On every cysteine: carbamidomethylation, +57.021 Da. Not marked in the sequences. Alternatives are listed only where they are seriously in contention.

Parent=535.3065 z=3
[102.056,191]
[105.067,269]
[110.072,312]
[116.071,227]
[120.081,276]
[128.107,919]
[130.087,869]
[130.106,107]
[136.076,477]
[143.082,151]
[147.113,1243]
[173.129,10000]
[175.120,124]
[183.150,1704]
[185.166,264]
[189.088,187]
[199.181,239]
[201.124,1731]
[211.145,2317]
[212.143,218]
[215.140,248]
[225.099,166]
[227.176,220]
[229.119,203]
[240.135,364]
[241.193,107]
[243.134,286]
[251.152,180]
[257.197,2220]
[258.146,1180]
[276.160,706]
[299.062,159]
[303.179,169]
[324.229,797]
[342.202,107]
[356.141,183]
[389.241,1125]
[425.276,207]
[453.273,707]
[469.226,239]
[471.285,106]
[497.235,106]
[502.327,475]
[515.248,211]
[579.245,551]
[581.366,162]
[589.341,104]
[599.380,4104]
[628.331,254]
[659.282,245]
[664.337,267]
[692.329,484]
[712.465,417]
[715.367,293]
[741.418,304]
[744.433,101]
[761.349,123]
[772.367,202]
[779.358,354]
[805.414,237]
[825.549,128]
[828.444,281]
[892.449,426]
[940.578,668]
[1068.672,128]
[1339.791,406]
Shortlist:
1) SISTM[Oxidation]KDLLPLLEK, 0.99
Modified residues: oxidation on M5
Chemical formula: C71H126N16O23S
Precursor mass error: +4.6 ppm
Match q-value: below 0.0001
Source protein: Chaperonin GroEL (groL, A0A0B7GQ81)
Position in protein: 225-238
Neutral mass: 1602.898 Da
Order taken from the database: S1-I2, S3-M5
Fragment matches: [(147.11, "y1+"), (276.16, "y2+"), (389.24, "y3+"), (502.33, "y4+"), (599.38, "y5+"), (712.47, "y6+"), (825.55, "y7+"), (940.58, "y8+"), (1068.67, "y9+"), (201.12, "b2+"), (664.34, "b6+"), (779.36, "b7+"), (892.45, "b8+"), (130.09, "y1-NH3+"), (258.15, "y2-H2O+"), (581.37, "y5-H2O+"), (1339.79, "y12-CH4SO+"), (715.37, "b7-CH4SO+"), (761.35, "b7-H2O+"), (173.13, "a2+"), (183.15, "internal LP-CO"), (189.09, "internal ST"), (199.18, "internal LL-CO"), (211.15, "internal LP"), (215.14, "internal LE-CO"), (227.18, "internal LL"), (229.12, "internal DL"), (243.13, "internal LE"), (324.23, "internal LLP"), (342.20, "internal DLL"), (453.27, "internal PLLE"), (102.06, "Imm-E")]

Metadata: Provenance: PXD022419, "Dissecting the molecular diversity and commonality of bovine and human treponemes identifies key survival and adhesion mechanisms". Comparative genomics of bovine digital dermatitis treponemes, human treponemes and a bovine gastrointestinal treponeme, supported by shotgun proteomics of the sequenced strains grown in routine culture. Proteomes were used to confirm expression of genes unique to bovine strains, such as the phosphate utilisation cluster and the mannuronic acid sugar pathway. Experimental condition: material: cell pellet. The digesting enzyme was trypsin. Measured on Q Exactive.